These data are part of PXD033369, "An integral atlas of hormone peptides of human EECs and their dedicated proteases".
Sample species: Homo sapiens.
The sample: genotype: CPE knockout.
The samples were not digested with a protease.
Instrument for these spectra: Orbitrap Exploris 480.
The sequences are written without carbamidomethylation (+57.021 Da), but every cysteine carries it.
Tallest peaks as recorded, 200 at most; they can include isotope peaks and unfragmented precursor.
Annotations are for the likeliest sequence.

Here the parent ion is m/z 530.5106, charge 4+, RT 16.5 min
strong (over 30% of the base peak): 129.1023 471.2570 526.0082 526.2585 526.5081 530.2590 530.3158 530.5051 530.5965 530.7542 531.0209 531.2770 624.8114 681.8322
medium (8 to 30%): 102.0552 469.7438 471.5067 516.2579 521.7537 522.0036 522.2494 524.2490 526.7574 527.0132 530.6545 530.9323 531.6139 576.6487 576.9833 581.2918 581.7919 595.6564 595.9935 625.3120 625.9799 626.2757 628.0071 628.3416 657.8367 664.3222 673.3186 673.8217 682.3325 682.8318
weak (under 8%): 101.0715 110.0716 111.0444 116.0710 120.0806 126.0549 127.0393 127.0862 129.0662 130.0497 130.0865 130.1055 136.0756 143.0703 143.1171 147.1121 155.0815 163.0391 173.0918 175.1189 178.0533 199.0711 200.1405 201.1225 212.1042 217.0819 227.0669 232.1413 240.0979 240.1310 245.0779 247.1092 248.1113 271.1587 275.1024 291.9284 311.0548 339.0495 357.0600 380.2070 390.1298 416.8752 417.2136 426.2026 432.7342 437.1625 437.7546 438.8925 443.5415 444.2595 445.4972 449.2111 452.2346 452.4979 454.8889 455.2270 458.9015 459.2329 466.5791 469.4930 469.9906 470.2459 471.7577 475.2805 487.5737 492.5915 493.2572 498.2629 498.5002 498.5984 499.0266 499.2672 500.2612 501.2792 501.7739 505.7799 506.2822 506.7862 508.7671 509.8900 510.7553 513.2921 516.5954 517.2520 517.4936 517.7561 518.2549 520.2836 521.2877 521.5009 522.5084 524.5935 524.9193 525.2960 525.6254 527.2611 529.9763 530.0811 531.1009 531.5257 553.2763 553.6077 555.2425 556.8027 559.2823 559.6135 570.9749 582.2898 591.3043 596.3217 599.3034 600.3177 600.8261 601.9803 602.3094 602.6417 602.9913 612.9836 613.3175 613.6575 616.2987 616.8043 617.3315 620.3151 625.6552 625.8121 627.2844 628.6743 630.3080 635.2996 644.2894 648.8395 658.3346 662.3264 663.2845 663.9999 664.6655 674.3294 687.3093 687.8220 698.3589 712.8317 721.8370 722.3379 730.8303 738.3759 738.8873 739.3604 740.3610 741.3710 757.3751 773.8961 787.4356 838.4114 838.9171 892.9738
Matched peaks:
ion	m/z
p-17^4	526.2585
p-18^4	526.0082
p-17^4 M+1	526.5081
y11^2	681.8322
y10^2	624.8114
p-17^4 M+2	526.7574
y11^2 M+1	682.3325
b6-18	626.2757
y11-17^2	673.3186
y10^2 M+1	625.3120
y16^4 M+1	469.7438
p-17^4 M+3	527.0132
y9^2	581.2918
y9^2 M+1	581.7919
y11^2 M+2	682.8318
a1	102.0552
y11-17^2 M+1	673.8217
y13^3	516.2579
b6	644.2894
b7-18	739.3604
y11^3	454.8889
y10^3	416.8752
y14^2	838.4114
y10^2 M+2	625.8121
y16^3	625.6552
y2	232.1413
y15^3	601.9803
y16^4	469.4930
y8^2	501.2792
b5-18	555.2425
y11-17^2 M+2	674.3294
b6-18 M+1	627.2844
y17^3	663.9999
b2	245.0779
y10-17^2	616.2987
y15^3 M+1	602.3094
y14^3	559.2823
y12^2	738.3759
y15^3 M+2	602.6417
y14^2 M+1	838.9171
b7	757.3751
int(AK)	200.1405
y9^2 M+2	582.2898
y14^3 M+1	559.6135
y16^4 M+2	469.9906
y10^3 M+1	417.2136
b2-18	227.0669
y13^2	773.8961
y16^4 M+3	470.2459
a2	217.0819
y7^2	444.2595
y12^3	492.5915
y6^2	380.2070
y13^3 M+1	516.5954
b7-18 M+1	740.3610
y10-17^2 M+1	616.8043
y1	175.1189
y11^3 M+1	455.2270
b4-18	426.2026
Candidates, best first:
  EDAKEALNSCNKREIEGR - confident
Modifications: only the fixed ones; Formula: C84H143N29O33S; Share of listed intensity explained: 39%; Residues the ladder does not order: R13-E16